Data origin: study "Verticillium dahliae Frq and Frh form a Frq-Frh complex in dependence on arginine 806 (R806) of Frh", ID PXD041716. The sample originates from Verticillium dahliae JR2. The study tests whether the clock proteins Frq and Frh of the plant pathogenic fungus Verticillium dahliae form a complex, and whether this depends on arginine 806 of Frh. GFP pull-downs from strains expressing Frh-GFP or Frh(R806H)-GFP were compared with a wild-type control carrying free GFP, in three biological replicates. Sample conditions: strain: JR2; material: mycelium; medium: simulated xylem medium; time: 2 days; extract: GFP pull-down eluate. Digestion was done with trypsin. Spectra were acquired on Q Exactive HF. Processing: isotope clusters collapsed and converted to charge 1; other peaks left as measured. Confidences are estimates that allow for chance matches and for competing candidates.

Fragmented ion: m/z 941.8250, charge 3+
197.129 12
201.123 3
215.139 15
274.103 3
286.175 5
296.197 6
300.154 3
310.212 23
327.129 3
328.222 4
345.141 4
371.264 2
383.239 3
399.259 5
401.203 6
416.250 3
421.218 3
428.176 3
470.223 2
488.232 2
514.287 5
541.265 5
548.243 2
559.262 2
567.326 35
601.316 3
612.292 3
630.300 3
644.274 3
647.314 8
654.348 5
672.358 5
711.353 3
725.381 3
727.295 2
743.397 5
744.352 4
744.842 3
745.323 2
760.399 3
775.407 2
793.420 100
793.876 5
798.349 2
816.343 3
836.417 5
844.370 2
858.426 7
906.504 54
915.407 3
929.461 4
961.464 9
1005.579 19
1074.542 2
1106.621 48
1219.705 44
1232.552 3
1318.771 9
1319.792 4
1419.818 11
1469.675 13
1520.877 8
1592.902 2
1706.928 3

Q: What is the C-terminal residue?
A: K = lysine.

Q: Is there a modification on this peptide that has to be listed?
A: Modifications to report: none.

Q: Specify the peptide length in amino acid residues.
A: Peptide length = 28 residues.

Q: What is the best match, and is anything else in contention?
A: {"ITLADSAADASTDATTVITVLPEPSHVK": "near certain"}

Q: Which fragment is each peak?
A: y3 = 383.24, y5 = 567.33, y7 = 793.42, y8 = 906.50, y9 = 1005.58, y10 = 1106.62, y11 = 1219.71, y12 = 1318.77, y13 = 1419.82, y14 = 1520.88, y16 = 1706.93, b2 = 215.14, b3 = 328.22, b4 = 399.26, b5 = 514.29, b6 = 601.32, b7 = 672.36, b8 = 743.40, b9 = 858.43, b10 = 929.46, b13 = 1232.55, y7-H2O = 775.41, b2-H2O = 197.13, b3-H2O = 310.21, b7-H2O = 654.35, b8-H2O = 725.38, a4 = 371.26, TV internal = 201.12, ADS internal = 274.10, TLA internal = 286.18, LAD internal = 300.15, ADSA internal = 345.14, TLAD internal = 401.20, PSHV internal = 421.22, PEPSH internal = 548.24, PEPSHV internal = 647.31

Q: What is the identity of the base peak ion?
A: m/z 793.420 is y7: the last 7 residues (PEPSHVK), charge 1+.

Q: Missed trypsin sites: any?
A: Missed sites: 0.

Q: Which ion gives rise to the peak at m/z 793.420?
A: m/z 793.420 corresponds to y7, i.e. the last 7 residues (PEPSHVK), charge 1+.